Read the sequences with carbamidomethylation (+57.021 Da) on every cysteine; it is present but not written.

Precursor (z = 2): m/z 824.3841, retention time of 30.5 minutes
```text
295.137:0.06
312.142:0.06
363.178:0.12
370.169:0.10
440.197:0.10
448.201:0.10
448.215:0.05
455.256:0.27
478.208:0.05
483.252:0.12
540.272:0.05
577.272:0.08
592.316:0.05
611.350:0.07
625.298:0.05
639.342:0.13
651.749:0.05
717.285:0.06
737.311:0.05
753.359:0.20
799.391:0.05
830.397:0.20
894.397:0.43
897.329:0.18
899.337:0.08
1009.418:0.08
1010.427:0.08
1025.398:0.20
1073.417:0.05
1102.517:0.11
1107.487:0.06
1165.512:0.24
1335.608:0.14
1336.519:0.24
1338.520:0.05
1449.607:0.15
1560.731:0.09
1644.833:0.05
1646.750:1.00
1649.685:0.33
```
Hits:
1. SPQGIGVDPGTTM(+15.99)TDR - 90%
PTMs: oxidation on M13
Elemental formula: C66H110N20O27S
Calculated mass: 1646.7570 Da
Mass error: -2.0 ppm
Share of listed intensity explained: 37%
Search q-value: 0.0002
Neutral mass: 1646.754 Da
Order not shown by the fragments: P2-Q3, P9-R16
Peak labels:
ion	m/z
b3-H2O	295.137
b4	370.169
a5	455.256
b5	483.252
b6	540.272
a7	611.350
b7	639.342
y8-CH4SO	830.397
y8	894.397
y9	1009.418
y9 isotope	1010.427
y11	1165.512
y13	1335.608
y15	1560.731

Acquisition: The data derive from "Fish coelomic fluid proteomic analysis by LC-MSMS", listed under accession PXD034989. Proteins were subjected to digestion with trypsin. The measurements were made on timsTOF Pro.